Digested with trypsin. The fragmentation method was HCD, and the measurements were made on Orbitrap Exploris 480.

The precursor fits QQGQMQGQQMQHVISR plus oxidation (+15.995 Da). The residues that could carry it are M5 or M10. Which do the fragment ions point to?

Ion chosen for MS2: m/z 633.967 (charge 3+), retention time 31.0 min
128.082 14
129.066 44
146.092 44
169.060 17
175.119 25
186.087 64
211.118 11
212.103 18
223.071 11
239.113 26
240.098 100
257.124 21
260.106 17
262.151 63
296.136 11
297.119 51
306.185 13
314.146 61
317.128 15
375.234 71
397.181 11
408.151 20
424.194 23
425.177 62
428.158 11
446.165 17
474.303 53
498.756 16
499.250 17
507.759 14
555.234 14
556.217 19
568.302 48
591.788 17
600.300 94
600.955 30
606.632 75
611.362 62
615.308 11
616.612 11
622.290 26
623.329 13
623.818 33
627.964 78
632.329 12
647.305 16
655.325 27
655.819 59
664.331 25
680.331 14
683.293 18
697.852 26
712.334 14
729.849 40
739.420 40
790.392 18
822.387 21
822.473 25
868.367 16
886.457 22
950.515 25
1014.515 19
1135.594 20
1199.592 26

Site assignment: M10 (QQGQMQGQQM[Oxidation]QHVISR). The assignment to M10 agrees with y(10)^2+ at 600.300, y(11)^2+ at 664.331 and y(10) at 1199.592, while the assignment to M5 does not.

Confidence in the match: 0.99
Identified fragments:
* 175.119 = y(1)
* 186.087 = internal QG
* 239.113 = b(2)-H2O
* 240.098 = b(2)-NH3
* 257.124 = b(2)
* 260.106 = internal QM
* 262.151 = y(2)
* 296.136 = b(3)-H2O
* 297.119 = b(3)-NH3
* 306.185 = y(5)^2+
* 314.146 = b(3)
* 317.128 = internal GQM
* 375.234 = y(3)
* 424.194 = b(4)-H2O
* 425.177 = b(4)-NH3
* 474.303 = y(4)
* 498.756 = y(8)-H2O^2+
* 499.250 = y(8)-NH3^2+
* 507.759 = y(8)^2+
* 555.234 = b(5)-H2O
* 556.217 = b(5)-NH3
* 568.302 = y(10)-CH4SO^2+
* 591.788 = y(10)-NH3^2+
* 600.300 = y(10)^2+
* 611.362 = y(5)
* 627.964 = precursor-H2O^3+
* 632.329 = y(11)-CH4SO^2+
* 655.325 = y(11)-H2O^2+
* 655.819 = y(11)-NH3^2+
* 664.331 = y(11)^2+
* 683.293 = b(6)-H2O
* 697.852 = y(12)-CH4SO^2+
* 729.849 = y(12)^2+
* 739.420 = y(6)
* 790.392 = y(14)-CH4SO^2+
* 822.387 = y(14)^2+
* 868.367 = b(8)-H2O
* 886.457 = y(7)
* 950.515 = y(8)-CH4SO
* 1014.515 = y(8)
* 1135.594 = y(10)-CH4SO
* 1199.592 = y(10)